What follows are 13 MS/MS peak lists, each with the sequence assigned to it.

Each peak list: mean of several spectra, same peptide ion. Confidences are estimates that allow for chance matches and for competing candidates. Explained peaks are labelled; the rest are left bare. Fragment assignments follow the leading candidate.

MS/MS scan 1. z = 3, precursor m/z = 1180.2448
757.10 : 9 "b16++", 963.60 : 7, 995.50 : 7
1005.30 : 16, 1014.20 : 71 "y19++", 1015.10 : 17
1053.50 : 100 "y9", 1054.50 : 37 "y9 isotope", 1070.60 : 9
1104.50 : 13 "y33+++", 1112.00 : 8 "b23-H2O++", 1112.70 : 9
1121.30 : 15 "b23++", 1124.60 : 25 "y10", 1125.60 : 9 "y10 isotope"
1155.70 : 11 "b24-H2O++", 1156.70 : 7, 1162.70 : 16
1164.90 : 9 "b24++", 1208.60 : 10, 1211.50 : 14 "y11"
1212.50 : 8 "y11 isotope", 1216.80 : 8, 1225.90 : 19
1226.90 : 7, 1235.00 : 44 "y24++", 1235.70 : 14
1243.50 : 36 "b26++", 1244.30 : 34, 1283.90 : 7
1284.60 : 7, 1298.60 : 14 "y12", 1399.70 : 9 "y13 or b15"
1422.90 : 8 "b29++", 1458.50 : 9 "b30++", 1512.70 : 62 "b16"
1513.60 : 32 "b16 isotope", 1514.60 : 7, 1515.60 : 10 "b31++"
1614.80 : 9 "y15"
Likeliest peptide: DLPGAHPSPTPSNAGIPTTLTNTSSAPNFANSTFR, 90%
Chemical formula: C153H236N44O53
Calculated monoisotopic mass: 3537.7124 Da
Share of listed intensity explained: 74%

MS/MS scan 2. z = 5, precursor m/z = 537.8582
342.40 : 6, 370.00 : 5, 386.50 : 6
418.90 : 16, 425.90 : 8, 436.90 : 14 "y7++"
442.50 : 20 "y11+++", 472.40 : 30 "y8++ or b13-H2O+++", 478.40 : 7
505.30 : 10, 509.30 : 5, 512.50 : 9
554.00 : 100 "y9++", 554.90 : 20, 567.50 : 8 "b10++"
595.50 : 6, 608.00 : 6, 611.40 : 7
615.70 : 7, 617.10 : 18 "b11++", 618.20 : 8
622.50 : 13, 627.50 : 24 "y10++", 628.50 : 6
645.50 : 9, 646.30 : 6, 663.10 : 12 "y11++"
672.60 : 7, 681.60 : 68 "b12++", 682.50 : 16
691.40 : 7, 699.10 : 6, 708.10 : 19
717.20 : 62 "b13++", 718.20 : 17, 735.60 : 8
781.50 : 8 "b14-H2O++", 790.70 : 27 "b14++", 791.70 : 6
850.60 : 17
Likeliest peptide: EFRDTTRVGAVEAM[Oxidation]YADM[Oxidation]AARHR, 90%
Chemical formula: C111H177N37O37S2
Calculated monoisotopic mass: 2684.2548 Da
Share of listed intensity explained: 60%

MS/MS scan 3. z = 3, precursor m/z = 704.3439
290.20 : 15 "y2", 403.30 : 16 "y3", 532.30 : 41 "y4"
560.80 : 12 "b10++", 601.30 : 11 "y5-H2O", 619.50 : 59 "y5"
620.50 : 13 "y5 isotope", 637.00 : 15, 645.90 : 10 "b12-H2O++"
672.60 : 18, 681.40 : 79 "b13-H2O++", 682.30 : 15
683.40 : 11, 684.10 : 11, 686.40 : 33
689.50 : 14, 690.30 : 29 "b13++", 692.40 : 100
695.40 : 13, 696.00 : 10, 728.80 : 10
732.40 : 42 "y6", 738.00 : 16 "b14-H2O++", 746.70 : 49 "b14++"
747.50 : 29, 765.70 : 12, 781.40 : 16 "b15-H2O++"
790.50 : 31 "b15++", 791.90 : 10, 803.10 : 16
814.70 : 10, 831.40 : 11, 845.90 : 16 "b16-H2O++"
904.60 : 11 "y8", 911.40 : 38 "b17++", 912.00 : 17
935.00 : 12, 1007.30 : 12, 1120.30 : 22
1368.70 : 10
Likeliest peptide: DSM[Oxidation]QSTVLEISTALSEIDR, 99%
Chemical formula: C86H147N23O36S
Calculated monoisotopic mass: 2110.0100 Da
Share of listed intensity explained: 55%

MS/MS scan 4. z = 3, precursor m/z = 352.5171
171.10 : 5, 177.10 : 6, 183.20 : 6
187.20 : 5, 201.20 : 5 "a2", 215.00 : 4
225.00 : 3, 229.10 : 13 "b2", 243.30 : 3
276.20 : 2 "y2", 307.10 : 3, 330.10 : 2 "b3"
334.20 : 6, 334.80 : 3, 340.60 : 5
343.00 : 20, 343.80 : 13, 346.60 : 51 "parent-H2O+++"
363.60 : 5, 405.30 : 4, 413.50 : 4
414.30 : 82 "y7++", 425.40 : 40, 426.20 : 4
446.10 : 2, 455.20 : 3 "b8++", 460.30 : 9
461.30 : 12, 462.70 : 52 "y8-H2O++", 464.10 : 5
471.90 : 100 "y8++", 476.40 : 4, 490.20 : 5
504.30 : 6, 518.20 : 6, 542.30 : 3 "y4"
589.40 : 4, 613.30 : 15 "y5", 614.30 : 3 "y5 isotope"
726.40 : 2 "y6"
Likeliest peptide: IDTLAEHEK, 99%
Chemical formula: C45H74N12O17
Calculated monoisotopic mass: 1054.5295 Da
Share of listed intensity explained: 64%

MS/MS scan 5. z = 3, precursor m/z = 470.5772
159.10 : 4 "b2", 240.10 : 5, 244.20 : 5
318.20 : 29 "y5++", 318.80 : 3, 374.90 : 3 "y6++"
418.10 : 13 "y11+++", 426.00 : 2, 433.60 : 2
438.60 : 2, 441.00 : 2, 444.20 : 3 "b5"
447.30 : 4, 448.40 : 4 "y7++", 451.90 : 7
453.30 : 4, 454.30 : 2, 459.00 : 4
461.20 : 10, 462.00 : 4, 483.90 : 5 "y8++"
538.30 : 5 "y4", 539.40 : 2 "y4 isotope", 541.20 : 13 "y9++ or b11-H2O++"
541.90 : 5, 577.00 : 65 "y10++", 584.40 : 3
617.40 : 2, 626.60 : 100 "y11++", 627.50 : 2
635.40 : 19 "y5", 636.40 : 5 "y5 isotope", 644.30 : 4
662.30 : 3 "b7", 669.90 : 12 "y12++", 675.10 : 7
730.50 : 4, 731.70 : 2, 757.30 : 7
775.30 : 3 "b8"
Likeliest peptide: ASVADAFLPPEHR, 99%
Chemical formula: C63H96N18O19
Calculated monoisotopic mass: 1408.7099 Da
Share of listed intensity explained: 76%

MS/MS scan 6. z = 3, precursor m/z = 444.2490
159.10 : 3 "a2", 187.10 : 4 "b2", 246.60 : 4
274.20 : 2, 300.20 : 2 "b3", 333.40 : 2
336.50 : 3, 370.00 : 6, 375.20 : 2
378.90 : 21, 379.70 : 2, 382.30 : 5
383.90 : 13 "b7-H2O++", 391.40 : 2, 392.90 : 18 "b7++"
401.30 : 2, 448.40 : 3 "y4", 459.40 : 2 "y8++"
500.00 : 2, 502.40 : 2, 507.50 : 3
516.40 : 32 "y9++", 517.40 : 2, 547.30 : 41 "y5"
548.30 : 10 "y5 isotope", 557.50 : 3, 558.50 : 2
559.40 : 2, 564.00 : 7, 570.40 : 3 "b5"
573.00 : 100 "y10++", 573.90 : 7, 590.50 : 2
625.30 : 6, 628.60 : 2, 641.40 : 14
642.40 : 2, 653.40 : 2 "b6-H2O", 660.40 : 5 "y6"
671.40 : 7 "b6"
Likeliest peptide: GEINRTIVDSVK, 99%
Chemical formula: C56H99N17O20
Calculated monoisotopic mass: 1329.7252 Da
Share of listed intensity explained: 69%

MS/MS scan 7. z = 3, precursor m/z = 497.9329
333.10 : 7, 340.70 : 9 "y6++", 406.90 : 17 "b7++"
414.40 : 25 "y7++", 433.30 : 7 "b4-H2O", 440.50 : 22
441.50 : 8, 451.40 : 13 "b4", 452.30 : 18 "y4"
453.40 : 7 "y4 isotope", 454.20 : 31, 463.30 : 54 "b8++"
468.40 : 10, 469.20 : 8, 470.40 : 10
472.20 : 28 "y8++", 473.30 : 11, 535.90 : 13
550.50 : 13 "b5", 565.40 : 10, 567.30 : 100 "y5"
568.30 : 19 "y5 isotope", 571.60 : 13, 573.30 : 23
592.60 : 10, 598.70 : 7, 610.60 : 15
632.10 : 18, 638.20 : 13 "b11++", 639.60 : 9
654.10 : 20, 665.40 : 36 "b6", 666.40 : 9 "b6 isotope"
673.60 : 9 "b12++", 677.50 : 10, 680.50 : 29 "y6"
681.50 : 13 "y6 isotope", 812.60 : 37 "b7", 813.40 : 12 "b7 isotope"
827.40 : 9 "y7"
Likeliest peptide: HLVTVDFLDAYAK, 99%
Chemical formula: C70H106N16O20
Calculated monoisotopic mass: 1490.7769 Da
Share of listed intensity explained: 65%

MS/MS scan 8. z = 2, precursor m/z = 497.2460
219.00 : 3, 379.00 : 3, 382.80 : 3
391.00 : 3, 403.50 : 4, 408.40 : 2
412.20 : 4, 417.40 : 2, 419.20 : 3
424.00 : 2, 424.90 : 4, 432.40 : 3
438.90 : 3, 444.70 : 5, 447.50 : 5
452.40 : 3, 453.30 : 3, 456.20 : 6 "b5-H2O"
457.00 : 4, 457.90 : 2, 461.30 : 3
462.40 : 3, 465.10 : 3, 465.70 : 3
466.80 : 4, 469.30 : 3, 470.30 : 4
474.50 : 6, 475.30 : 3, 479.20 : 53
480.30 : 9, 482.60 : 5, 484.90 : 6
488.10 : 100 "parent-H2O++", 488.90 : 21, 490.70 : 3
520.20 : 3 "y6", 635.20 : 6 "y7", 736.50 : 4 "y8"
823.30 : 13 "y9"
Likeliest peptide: GLSTDASSGAK, 90%
Chemical formula: C39H68N12O18
Calculated monoisotopic mass: 992.4775 Da
Share of listed intensity explained: 41%

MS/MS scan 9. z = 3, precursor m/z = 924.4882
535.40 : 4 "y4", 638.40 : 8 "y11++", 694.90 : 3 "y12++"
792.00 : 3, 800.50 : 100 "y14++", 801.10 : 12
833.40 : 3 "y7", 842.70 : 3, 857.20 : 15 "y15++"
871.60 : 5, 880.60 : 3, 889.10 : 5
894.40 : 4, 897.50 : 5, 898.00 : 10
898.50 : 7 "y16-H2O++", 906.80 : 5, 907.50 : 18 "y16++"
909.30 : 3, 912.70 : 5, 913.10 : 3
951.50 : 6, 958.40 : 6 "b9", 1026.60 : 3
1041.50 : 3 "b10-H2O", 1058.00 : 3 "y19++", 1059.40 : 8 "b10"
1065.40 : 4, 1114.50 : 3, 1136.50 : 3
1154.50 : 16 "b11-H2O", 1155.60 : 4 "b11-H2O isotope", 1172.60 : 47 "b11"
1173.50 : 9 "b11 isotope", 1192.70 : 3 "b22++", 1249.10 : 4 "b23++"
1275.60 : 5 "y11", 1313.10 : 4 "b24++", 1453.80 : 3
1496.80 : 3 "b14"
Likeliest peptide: DLPPAYSTLTLPNLPSEEGLQFIQK, 90%
Chemical formula: C127H199N29O40
Calculated monoisotopic mass: 2770.4429 Da
Share of listed intensity explained: 76%

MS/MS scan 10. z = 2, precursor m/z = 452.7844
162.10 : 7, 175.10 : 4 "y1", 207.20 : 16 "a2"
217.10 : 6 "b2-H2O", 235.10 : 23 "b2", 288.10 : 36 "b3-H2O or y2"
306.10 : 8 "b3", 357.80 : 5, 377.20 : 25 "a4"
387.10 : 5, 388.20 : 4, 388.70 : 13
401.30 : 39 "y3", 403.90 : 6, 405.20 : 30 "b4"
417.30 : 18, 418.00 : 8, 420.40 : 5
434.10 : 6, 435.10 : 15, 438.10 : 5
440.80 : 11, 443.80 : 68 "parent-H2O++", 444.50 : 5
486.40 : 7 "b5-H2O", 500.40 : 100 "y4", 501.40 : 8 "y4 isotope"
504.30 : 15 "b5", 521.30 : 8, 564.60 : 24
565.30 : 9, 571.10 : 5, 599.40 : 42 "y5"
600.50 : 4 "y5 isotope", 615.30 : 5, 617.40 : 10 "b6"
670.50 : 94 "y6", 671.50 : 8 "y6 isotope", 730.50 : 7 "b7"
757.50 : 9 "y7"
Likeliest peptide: FSAVVLLR, 99%
Chemical formula: C43H73N11O10
Calculated monoisotopic mass: 903.5542 Da
Share of listed intensity explained: 77%

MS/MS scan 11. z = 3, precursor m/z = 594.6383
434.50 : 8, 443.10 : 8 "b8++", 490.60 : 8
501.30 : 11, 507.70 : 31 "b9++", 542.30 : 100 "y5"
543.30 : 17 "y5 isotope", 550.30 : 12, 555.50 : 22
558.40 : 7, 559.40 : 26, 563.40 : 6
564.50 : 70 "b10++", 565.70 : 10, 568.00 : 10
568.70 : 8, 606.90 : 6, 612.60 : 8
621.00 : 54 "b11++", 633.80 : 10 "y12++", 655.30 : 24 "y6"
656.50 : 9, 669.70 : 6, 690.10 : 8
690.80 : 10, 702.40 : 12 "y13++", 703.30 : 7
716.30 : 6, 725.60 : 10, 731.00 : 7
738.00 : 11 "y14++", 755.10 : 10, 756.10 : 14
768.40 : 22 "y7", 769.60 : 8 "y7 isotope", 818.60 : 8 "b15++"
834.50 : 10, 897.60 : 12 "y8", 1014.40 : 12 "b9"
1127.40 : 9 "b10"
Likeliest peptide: C[Carbamidomethyl]FAHPNSAELLPQVAK, 99%
Chemical formula: C79H124N22O23S
Calculated monoisotopic mass: 1780.8930 Da
Share of listed intensity explained: 63%

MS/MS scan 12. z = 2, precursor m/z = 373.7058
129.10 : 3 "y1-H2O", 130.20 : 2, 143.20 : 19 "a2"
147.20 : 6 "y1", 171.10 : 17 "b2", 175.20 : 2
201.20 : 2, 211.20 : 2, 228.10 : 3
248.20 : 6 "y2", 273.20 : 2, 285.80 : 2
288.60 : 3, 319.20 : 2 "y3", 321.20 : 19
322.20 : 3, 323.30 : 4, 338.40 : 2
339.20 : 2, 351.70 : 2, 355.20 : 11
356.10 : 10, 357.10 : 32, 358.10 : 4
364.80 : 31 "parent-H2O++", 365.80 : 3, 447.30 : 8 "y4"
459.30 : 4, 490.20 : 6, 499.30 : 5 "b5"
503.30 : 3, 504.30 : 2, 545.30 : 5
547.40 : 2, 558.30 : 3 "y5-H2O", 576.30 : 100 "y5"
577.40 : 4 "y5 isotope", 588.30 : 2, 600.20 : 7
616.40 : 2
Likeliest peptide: GIEQATK, 99%
Chemical formula: C31H55N9O12
Calculated monoisotopic mass: 745.3970 Da
Share of listed intensity explained: 59%

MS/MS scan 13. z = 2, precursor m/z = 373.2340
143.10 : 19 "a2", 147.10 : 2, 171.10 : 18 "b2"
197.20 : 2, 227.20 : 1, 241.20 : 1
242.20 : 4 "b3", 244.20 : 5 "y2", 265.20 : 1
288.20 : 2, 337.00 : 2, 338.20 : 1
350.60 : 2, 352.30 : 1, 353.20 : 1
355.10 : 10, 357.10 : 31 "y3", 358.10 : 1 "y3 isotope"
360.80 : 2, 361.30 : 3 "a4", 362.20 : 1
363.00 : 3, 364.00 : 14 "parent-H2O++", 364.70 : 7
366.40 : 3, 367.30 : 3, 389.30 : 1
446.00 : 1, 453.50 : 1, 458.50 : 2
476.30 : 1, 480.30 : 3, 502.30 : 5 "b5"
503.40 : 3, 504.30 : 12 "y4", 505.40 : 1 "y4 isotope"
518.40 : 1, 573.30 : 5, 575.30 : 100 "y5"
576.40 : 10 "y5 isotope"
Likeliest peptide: GIAFLPK, 98%
Chemical formula: C37H60N8O8
Calculated monoisotopic mass: 744.4534 Da
Share of listed intensity explained: 78%

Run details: The sample was sourced from Schizosaccharomyces pombe. MS/MS fragmentation: CID. Expect fragment mass errors of up to 0.5 m/z.